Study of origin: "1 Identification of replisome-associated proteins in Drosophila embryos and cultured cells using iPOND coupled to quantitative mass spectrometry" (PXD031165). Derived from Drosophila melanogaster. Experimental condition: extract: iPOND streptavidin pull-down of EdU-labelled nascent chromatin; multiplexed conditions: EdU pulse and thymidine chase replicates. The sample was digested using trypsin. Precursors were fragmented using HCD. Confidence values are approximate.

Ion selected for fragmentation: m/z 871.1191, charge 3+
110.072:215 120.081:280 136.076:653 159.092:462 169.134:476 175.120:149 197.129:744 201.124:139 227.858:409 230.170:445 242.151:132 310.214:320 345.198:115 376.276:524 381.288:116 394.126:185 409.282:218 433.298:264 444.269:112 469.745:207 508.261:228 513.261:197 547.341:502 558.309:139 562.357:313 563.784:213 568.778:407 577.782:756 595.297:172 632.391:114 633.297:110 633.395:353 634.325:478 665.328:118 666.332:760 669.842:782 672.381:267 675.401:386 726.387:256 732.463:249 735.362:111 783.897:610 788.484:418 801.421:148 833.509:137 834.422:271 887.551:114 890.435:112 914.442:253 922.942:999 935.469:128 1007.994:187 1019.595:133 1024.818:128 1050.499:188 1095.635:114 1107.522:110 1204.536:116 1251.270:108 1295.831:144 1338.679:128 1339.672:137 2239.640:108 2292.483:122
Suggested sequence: [TMT6plex]-VDIDEHSELALDYDVAAVPVLV
Probability: 0.90
Modified residues: a TMT 6/10/11-plex tag on the N-terminus
Chemical formula: C115[13C]4H188N25[15N]O39
Calculated mass: 2610.3632 Da
Precursor error: -10.6 ppm
Share of listed intensity explained: 44%
Backbone bonds with an ion: 12 of 21
Organism: Drosophila melanogaster
Precursor neutral mass: 2610.335 Da
Order not shown by the fragments: V1-D2, I3-D4, Y13-D14, V15-A16, A17-V22
Interpreted peaks: 444.27 -> b2, 672.38 -> b4, 801.42 -> b5, 469.75 -> b6++, 513.26 -> b7++, 577.78 -> b8++, 634.33 -> b9++, 1338.68 -> b10, 669.84 -> b10++, 726.39 -> b11++, 783.90 -> b12++, 922.94 -> b14++, 1007.99 -> b16++, 409.28 -> y4-H2O, 568.78 -> b8-H2O++, 242.15 -> internal VAA, 310.21 -> internal PVL, 394.13 -> internal DYD, 110.07 -> imm. H, 136.08 -> imm. Y, 230.17 -> cleaved tag, 1339.67 -> b10 isotope